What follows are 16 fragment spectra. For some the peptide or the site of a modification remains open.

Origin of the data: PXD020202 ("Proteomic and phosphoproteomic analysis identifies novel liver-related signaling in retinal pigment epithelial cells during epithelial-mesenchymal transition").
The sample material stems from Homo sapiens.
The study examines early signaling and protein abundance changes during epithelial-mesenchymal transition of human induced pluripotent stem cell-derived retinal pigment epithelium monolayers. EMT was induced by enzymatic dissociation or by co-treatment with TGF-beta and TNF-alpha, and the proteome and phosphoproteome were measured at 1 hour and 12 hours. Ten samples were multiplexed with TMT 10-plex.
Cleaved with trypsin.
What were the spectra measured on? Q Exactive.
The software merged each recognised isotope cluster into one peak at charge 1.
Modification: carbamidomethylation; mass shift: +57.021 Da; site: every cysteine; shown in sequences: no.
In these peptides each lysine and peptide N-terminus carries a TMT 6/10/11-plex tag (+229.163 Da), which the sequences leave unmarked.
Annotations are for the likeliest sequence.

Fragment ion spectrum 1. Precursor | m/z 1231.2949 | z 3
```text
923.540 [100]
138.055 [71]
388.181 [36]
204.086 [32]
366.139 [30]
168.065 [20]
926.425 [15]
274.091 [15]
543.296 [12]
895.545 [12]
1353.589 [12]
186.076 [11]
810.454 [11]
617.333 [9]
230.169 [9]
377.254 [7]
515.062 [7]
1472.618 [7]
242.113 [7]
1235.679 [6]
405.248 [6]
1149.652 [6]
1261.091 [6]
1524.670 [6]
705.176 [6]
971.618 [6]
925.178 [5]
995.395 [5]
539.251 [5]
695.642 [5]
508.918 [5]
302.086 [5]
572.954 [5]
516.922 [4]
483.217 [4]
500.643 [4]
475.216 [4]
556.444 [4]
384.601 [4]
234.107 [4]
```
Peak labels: y2 +SQ at 234.107, y4 +PG at 388.181, y5 +S at 475.216, y10 at 926.425, y15 at 1353.589, b3 +SPE at 543.296, b6 +PLG at 810.454, b7 +L at 923.540, b10 +PQS at 1235.679, a7 at 895.545, internal SPG at 242.113, internal PPPI at 405.248, cleaved tag at 230.169
Peptide: SPEPLGLPQSQSAQALTPPPIPN[Deamidated]GSAPEGPASPGSQ (80%); or SPEPLGLPQSQSAQALTPPPIPNGSAPEGPASPGSQ picked at isotope +1 (10%)
Precursor neutral mass: 3690.863 Da

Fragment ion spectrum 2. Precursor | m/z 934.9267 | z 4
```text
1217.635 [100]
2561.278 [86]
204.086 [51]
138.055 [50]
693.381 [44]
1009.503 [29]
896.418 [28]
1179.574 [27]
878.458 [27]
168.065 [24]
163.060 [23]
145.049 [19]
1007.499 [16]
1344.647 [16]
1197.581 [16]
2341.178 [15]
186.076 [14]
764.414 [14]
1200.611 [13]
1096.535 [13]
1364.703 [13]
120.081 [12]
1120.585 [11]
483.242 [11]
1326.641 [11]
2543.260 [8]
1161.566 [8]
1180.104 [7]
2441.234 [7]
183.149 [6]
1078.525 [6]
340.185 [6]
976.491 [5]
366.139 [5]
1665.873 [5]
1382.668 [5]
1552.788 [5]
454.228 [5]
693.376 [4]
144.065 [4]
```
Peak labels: y7 at 896.418, y8 +I at 1009.503, b5 at 693.376, imm(F) at 120.081
Peptide: GYSGVFPDCTPCHQCFALWDVIIAELT[Phospho]NR picked at isotope +1 (55%); or something unlisted (45%)
Precursor neutral mass: 3735.678 Da (M+1 peak)

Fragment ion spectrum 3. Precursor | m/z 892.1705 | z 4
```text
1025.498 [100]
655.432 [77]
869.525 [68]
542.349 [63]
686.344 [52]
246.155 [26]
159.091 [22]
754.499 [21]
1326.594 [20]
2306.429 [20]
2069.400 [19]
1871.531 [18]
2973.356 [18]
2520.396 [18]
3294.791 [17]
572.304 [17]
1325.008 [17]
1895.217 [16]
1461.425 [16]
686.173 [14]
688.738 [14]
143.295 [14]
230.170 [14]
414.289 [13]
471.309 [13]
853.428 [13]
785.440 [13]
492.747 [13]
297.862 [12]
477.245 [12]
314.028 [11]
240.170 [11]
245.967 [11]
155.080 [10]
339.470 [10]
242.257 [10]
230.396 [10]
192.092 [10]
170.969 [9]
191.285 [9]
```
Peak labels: y2 +AR at 246.155, y6 at 686.344, y9 +PNQ at 1025.498, y11 +WD at 1326.594, b2 +AL at 414.289, b3 +G at 471.309, b4 +A at 542.349, b5 +L at 655.432, b6 +V at 754.499, b7 +D at 869.525, internal PG at 155.080, imm(W) at 159.091, cleaved tag at 230.170
Peptide: ALGALVDNCAPGLCPDWEAWDPNQPVEN[Deamidated]AR (85%); or something unlisted (15%)
Elemental formula: C152[13C]4H234N41[15N]O50S2; Monoisotopic mass: 3564.6605 Da; Intensity explained: 57%; Precursor neutral mass: 3564.653 Da; Order taken from the database: A1-L2, N8-A19, W20-D21, P22-Q24, P25-N28, A29-R30

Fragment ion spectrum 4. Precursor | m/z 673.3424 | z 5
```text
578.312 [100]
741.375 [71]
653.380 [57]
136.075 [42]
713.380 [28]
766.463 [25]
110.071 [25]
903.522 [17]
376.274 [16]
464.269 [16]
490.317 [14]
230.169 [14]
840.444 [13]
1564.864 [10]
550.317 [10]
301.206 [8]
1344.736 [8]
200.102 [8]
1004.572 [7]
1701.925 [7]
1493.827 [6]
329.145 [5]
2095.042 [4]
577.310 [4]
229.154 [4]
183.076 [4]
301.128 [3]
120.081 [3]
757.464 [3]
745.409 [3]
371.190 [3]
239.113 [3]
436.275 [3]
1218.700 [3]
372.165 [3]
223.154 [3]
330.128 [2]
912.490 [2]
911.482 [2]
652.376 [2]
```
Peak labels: y1 +K at 376.274, y2 +N at 490.317, y3 +Y at 653.380, y4 +I at 766.463, y5 +H at 903.522, y6 +T at 1004.572, y8 +TL at 1218.700, y10 +FQ at 1493.827, y11 +A at 1564.864, y12 +H at 1701.925, y15 +DDY at 2095.042, b1 +A at 301.206, b2 +Y at 464.269, b3 +N at 578.312, b4 +Y at 741.375, b5 +V at 840.444, b6 +A at 911.482, a2 at 436.275, a3 at 550.317, a4 at 713.380, internal AQ at 200.102, internal TH at 239.113, internal YH at 301.128, internal AQE at 329.145, internal VDD at 330.128, internal YHA at 372.165, imm(H) at 110.071, imm(F) at 120.081, imm(Y) at 136.075, cleaved tag at 230.169, b6 M+1 at 912.490
Peptide: AYNYVAQEVDDYHAFQTLTHIYNK picked at isotope +1 (95%)
Elemental formula: C149[13C]8H227N35[15N]2O45; Monoisotopic mass: 3360.6821 Da; Intensity explained: 94%; Precursor neutral mass: 3361.676 Da (M+1 peak); Order taken from the database: Q7-V9, D10-Y12, F15-Q16, T17-L18

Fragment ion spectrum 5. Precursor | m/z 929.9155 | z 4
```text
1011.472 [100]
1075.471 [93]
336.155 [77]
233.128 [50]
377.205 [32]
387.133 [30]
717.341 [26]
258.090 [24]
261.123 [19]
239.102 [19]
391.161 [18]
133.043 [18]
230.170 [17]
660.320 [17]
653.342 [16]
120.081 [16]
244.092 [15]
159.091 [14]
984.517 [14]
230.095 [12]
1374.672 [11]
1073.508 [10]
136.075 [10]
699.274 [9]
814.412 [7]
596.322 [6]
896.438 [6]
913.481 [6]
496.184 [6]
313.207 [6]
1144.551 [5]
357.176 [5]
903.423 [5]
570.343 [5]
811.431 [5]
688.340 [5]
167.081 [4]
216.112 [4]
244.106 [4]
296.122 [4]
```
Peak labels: y2 +YG at 239.102, y3 +P at 336.155, y4 +C at 496.184, b1 +M[Oxidation] at 377.205, b4 +PGE at 660.320, b5 +G at 717.341, b6 +W at 903.423, b8 +GD at 1075.471, b4-CH4SO at 596.322, b5-CH4SO at 653.342, b7-CH4SO at 896.438, b8-CH4SO at 1011.472, internal GW-CO at 216.112, internal PC-CO at 230.095, internal PY-CO at 233.128, internal QD at 244.092, internal GW at 244.106, internal PC at 258.090, internal PY at 261.123, internal QDL at 357.176, internal PCE at 387.133, internal FQD at 391.161, internal PKD at 570.343, internal PKDDE at 814.412, internal PKDDEV at 913.481, imm(F) at 120.081, imm(C(cam)) at 133.043, imm(Y) at 136.075, imm(W) at 159.091, cleaved tag at 230.170
Peptide: M[Oxidation]PGEGWGDPCELCPKDDEVAFQDLCPYG (90%)
Elemental formula: C155[13C]8H240N36[15N]2O53S4; Monoisotopic mass: 3715.6345 Da; Intensity explained: 90%; Precursor neutral mass: 3715.633 Da; Peptide ends: one end was not made by the enzyme; Order taken from the database: P2-E4, G7-D8, P9-L24, Y27-G28

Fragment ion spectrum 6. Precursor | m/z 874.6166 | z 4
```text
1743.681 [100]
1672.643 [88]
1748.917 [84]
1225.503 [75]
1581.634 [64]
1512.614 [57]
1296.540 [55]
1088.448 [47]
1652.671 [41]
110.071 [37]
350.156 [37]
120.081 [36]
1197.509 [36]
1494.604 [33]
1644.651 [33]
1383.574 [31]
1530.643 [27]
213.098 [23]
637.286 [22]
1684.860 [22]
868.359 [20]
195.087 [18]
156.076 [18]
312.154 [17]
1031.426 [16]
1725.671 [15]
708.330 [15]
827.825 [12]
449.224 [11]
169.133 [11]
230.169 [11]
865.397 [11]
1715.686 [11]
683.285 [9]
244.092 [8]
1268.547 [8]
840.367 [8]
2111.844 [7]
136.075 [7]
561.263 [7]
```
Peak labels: y1 +H at 156.076, y2 +G at 213.098, y3 +H at 350.156, y4 +V at 449.224, y6 +GM at 637.286, y8 +VE at 865.397, b3 +GNC at 561.263, b4 +F at 708.330, b5 +C at 868.359, b6 +Y at 1031.426, b7 +G at 1088.448, b8 +H at 1225.503, b9 +A at 1296.540, b10 +S at 1383.574, b11 +E at 1512.614, b12 +C at 1672.643, b13 +A at 1743.681, b17 at 2111.844, y2-H2O at 195.087, b10-H2O²⁺ at 683.285, b11-H2O at 1494.604, b12-H2O²⁺ at 827.825, b13-H2O at 1725.671, a5 at 840.367, a8 at 1197.509, a9 at 1268.547, a12 at 1644.651, a13 at 1715.686, internal NE at 244.092, internal PVD at 312.154, imm(H) at 110.071, imm(F) at 120.081, imm(Y) at 136.075, cleaved tag at 230.169
Peptide: GNCFCYGHASECAPVDGFNEEVEGMVHGH (99%)
Elemental formula: C144[13C]4H212N41[15N]O49S4; Monoisotopic mass: 3494.4376 Da; Intensity explained: 79%; Precursor neutral mass: 3494.437 Da; Peptide ends: one end was not made by the enzyme; Order taken from the database: G1-C3, P14-G17, F18-E21, V22-E23, G24-M25

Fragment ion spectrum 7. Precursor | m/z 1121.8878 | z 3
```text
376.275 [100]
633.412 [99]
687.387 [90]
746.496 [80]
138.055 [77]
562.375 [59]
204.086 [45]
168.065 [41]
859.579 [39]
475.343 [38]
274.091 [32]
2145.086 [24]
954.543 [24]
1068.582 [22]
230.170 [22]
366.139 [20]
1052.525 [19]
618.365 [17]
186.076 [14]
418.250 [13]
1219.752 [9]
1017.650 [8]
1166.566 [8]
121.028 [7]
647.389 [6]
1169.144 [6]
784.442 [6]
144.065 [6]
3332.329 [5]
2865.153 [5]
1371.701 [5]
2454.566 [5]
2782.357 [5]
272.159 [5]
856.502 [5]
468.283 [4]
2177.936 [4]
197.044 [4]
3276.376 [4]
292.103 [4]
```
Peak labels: y1 +K at 376.275, y2 +V at 475.343, y3 +S at 562.375, y4 +A at 633.412, y5 +L at 746.496, y6 +I at 859.579, y8 +SA at 1017.650, y10 +TT at 1219.752, b2 +TS at 418.250, b4 +SL at 618.365, b8 at 1052.525, b9 +N at 1166.566, b5-H3PO4 at 687.387, b6-H3PO4 at 784.442, b8-H3PO4 at 954.543, b9-H3PO4 at 1068.582, b12-H3PO4 at 1371.701, internal SAI at 272.159, cleaved tag at 230.170
Peptide: TSSLS[Phospho]PGLNTSN[Deamidated]GDGSETETTSAILASVK (85%); or something unlisted (15%)
Elemental formula: C131[13C]8H234N33[15N]2O58P; Monoisotopic mass: 3362.6384 Da; Intensity explained: 67%; Precursor neutral mass: 3362.642 Da; Order taken from the database: T1-S2, S3-L4, S5-L8, T10-E19, S22-A23

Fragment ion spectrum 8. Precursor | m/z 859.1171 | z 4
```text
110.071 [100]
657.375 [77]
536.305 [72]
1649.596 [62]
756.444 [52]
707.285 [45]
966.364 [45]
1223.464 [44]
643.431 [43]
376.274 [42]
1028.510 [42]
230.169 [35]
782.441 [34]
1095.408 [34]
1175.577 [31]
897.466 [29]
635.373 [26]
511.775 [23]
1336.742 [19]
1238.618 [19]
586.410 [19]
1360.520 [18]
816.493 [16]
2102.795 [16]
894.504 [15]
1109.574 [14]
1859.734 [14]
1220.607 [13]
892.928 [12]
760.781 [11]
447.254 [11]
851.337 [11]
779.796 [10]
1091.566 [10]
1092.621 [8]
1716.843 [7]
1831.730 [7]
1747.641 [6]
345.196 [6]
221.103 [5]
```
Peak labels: y1 +K at 376.274, y2 +C at 536.305, y3 +V at 635.373, y4 +F at 782.441, y5 +D at 897.466, y6 +M at 1028.510, y7 +F at 1175.577, b1 +D at 345.196, b4 +CSD at 707.285, b6 +GS at 851.337, b7 +D at 966.364, b8 +E at 1095.408, b9 +Q at 1223.464, b10 +H at 1360.520, b11²⁺ +C at 760.781, b12 +E at 1649.596, b14 +PL at 1859.734, b16-H2O at 2102.795, a14 at 1831.730, imm(H) at 110.071, cleaved tag at 230.169
Peptide: DCSDGSDEQHCEPLCTHFMDFVCK picked at isotope +1 (99%)
Elemental formula: C136[13C]8H216N36[15N]2O49S5; Monoisotopic mass: 3431.4391 Da; Intensity explained: 66%; Precursor neutral mass: 3432.439 Da (M+1 peak); Order taken from the database: C2-D4, G5-S6, P13-L14, C15-H17

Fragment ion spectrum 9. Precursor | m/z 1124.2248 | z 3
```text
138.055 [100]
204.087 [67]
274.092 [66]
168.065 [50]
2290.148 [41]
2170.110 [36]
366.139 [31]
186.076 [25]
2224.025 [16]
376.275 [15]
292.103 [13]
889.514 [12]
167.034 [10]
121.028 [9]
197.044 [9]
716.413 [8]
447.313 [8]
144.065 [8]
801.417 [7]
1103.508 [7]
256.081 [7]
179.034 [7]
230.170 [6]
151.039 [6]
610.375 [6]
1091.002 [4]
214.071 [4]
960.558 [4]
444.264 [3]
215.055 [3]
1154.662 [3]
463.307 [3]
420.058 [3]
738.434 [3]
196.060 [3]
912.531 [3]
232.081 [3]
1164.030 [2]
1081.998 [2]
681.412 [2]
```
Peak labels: y1 +K at 376.275, y2 +S at 463.307, y6 at 889.514, y7 +A at 960.558, b6 at 716.413, b8 +PV at 912.531, b10 +IE at 1154.662, y19-H2O²⁺ at 1164.030, cleaved tag at 230.170
Peptide: SLGTGAPVIESPYGETIS[Phospho]PEDAPESISK picked at isotope +1 (40%); or SLGTGAPVIES[Phospho]PYGETISPEDAPESISK picked at isotope +1 (35%); or SLGTGAPVIESPY[Phospho]GETISPEDAPESISK picked at isotope +1 (5%); or something unlisted (20%)
Precursor neutral mass: 3369.653 Da (M+1 peak)

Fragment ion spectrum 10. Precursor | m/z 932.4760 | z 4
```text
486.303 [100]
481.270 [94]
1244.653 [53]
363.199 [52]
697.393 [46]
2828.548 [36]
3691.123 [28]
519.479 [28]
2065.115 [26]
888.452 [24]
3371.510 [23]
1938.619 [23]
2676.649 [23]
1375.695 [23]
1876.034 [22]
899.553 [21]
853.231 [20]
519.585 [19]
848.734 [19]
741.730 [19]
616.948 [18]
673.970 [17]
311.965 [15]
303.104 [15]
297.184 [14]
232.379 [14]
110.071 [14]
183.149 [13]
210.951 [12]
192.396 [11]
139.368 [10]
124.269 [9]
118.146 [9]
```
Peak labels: y4 at 486.303, y11 at 1244.653, y12 +M at 1375.695, b2 +NH at 481.270, b4²⁺ +PF at 363.199, b5 +Y at 888.452, imm(H) at 110.071
Peptide: NHPFYMPLNPTDPLLAYHMPGLYNVDPTIR picked at isotope +1 (55%); or something unlisted (45%)
Precursor neutral mass: 3725.875 Da (M+1 peak)

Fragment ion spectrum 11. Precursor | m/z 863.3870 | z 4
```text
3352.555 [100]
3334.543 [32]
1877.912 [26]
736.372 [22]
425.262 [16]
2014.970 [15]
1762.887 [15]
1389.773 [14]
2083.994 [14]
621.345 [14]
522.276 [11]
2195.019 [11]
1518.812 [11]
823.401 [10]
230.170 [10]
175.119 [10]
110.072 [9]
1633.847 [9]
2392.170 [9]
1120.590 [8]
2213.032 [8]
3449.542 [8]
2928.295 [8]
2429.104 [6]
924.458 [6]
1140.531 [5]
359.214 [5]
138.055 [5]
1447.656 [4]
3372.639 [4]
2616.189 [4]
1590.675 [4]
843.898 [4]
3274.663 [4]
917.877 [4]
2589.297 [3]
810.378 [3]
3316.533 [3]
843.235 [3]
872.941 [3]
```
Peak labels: y1 +R at 175.119, y3 +LH at 425.262, y7 at 924.458, y9 +PV at 1120.590, y11 +IR at 1389.773, y12 +E at 1518.812, y13 +D at 1633.847, y14 +E at 1762.887, y15 +D at 1877.912, y16 +H at 2014.970, b1 +E at 359.214, b2 +Y at 522.276, b3 +V at 621.345, b4 +N[Deamidated] at 736.372, y14-H2O²⁺ at 872.941, y17-H2O at 2083.994, y18-H2O at 2213.032, b12-H3PO4 at 1590.675, b14-H3PO4²⁺ at 917.877, b19-H3PO4 at 2429.104, b23-H3PO4 at 2928.295, imm(H) at 110.072, cleaved tag at 230.170
Peptide: EYVN[Deamidated]S[Phospho]TSEESHDEDEIRPVQQQDLHR (90%)
Elemental formula: C137[13C]4H218N40[15N]O58P; Monoisotopic mass: 3449.5212 Da; Intensity explained: 54%; Precursor neutral mass: 3449.519 Da; Order taken from the database: S5-S10, I16-R17, P18-V19, Q20-D23, L24-H25

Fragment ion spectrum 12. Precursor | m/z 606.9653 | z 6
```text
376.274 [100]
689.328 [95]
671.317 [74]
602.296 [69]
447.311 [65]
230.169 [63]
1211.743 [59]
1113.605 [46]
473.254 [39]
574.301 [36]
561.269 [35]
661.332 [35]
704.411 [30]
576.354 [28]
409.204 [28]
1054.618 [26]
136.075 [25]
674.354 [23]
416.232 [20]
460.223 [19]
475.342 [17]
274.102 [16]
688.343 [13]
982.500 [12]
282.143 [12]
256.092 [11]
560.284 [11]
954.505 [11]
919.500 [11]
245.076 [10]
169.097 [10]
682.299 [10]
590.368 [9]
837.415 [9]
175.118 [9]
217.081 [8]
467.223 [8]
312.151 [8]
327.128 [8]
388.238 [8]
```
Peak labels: y1 +K at 376.274, y2 +A at 447.311, y3 +E at 576.354, y5 +GA at 704.411, y7 +SQ at 919.500, y9 +PP at 1113.605, b2 +GE at 416.232, b3 +G at 473.254, b4 +E at 602.296, b5 +S at 689.328, b8 +PPV at 982.500, b5-H2O at 671.317, a2 at 388.238, a4 at 574.301, a5 at 661.332, a8 at 954.505, internal PA at 169.097, internal ES at 217.081, internal DE at 245.076, internal GES-H2O at 256.092, internal GES at 274.102, internal SPP at 282.143, internal PVN[Deamidated] at 312.151, internal PPVN[Deamidated] at 409.204, internal PPSQG at 467.223, cleaved tag at 230.169
Peptide: GEGESPPVN[Deamidated]GTDEAAGATGDAIEPAPPSQGAEAK (55%); or GEGESPPVNGTDEAAGATGDAIEPAPPSQGAEAK picked at isotope +1 (35%)
Precursor neutral mass: 3635.748 Da

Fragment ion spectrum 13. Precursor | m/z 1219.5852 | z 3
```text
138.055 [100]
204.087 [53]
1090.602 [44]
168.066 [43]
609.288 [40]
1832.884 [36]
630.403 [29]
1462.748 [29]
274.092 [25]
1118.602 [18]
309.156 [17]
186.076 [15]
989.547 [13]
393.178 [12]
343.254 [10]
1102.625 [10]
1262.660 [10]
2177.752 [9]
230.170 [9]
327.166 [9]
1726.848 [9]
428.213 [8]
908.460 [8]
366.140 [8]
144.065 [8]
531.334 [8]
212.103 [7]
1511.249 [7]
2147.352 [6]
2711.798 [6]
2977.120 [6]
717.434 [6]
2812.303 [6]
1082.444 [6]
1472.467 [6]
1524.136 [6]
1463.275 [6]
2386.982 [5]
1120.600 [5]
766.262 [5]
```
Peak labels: y5 at 609.288, b1 +I at 343.254, b3 +TS at 531.334, b4 +V at 630.403, b5 +S at 717.434, b8 +TGN at 989.547, b9 +L at 1102.625, b10 +C at 1262.660, y3-H2O at 393.178, b15-H3PO4 at 1832.884, internal PTQ-H2O at 309.156, internal PTQ at 327.166, internal PTQT at 428.213, cleaved tag at 230.170
Peptide: ITSVSTGNLCTEEQT[Phospho]PPPRPEAYPIPTQTY (65%); or ITSVSTGNLCT[Phospho]EEQTPPPRPEAYPIPTQTY (15%); or ITSVSTGNLCTEEQTPPPRPEAY[Phospho]PIPTQTY (5%)
Precursor neutral mass: 3655.734 Da

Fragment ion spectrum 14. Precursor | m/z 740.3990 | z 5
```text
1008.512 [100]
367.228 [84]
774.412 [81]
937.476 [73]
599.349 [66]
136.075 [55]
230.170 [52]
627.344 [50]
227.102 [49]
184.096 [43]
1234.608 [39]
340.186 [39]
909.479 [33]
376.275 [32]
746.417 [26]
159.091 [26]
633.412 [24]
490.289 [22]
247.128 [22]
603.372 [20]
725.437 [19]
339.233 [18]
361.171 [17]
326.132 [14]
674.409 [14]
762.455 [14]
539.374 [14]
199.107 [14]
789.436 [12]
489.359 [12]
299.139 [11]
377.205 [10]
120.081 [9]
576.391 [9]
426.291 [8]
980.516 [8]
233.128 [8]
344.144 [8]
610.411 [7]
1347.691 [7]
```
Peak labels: y1 +K at 376.275, y2 +L at 489.359, y3 +S at 576.391, y4 +G at 633.412, y5 +E at 762.455, b1 +M[Oxidation] at 377.205, b2 +L at 490.289, b3 +L at 603.372, b4 +A at 674.409, b5 +D at 789.436, b2-CH4SO at 426.291, b3-CH4SO at 539.374, b4-CH4SO at 610.411, b5-CH4SO at 725.437, imm(W) at 159.091, cleaved tag at 230.170
Peptide: M[Oxidation]LLADQGQSWKEEVVTVETWQEGSLK picked at isotope +3 (85%); or something unlisted (15%)
Elemental formula: C156[13C]12H267N36[15N]3O51S; Monoisotopic mass: 3693.9532 Da; Intensity explained: 25%; Precursor neutral mass: 3696.959 Da (M+3 peak); Order taken from the database: Q6-Q21

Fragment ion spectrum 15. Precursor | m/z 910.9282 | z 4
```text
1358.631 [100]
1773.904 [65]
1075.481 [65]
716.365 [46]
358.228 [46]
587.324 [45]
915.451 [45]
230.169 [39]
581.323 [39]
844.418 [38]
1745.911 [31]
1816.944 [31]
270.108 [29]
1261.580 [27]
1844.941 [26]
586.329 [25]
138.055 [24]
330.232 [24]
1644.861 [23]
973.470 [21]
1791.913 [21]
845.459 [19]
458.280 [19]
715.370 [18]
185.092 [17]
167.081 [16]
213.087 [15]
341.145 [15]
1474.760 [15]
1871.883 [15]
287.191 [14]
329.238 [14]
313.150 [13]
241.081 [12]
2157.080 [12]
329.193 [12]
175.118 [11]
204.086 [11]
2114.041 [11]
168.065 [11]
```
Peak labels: y1 +R at 175.118, y3 +GP at 329.193, y6 +GSL at 586.329, y7 +E at 715.370, y8 +E at 844.418, y9 +A at 915.451, y10 +C at 1075.481, y12 +SV at 1261.580, y13 +P at 1358.631, b1 +G at 287.191, b2 +A at 358.228, b17 at 1871.883, b5-H3PO4 at 581.323, b14-H3PO4 at 1474.760, b16-H3PO4 at 1644.861, b17-H3PO4 at 1773.904, b18-H3PO4 at 1844.941, a2 at 330.232, internal PS-H2O at 167.081, internal PS at 185.092, internal GAPS at 313.150, cleaved tag at 230.169
Peptide: GAPGS[Phospho]PTQERPAGGLGEAPNGAPSVCAEEGSLGPR picked at isotope +1 (80%); or GAPGSPT[Phospho]QERPAGGLGEAPN[Deamidated]GAPSVCAEEGSLGPR (5%)
Precursor neutral mass: 3639.684 Da (M+1 peak)

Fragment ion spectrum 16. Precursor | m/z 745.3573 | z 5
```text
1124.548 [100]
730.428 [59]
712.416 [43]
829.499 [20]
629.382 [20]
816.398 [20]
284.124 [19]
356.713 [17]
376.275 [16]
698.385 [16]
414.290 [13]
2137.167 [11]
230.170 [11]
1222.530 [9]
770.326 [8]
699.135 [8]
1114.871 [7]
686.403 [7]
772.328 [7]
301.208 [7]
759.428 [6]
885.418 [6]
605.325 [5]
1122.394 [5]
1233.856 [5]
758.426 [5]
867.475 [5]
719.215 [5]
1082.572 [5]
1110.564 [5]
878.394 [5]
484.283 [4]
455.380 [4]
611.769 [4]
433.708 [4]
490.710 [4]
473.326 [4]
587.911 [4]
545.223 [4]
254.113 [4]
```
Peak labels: y7 at 816.398, y11 at 1222.530, y11²⁺ at 611.769, b1 +A at 301.208, b2 +L at 414.290, b4 +SQ at 629.382, b5 +T at 730.428, b6 +V at 829.499, y8-H3PO4 at 885.418, y11-H3PO4 at 1124.548, b5-H2O at 712.416, a3 at 473.326, internal PAD at 284.124, cleaved tag at 230.170
Peptide: ALSQTVPSSGTNGVSLPADCTGAVPAAS[Phospho]PDTAAWR picked at isotope +1 (35%); or ALSQTVPSSGTN[Deamidated]GVSLPADCTGAVPAAS[Phospho]PDTAAWR (25%); or something unlisted (40%)
Precursor neutral mass: 3721.750 Da (M+1 peak)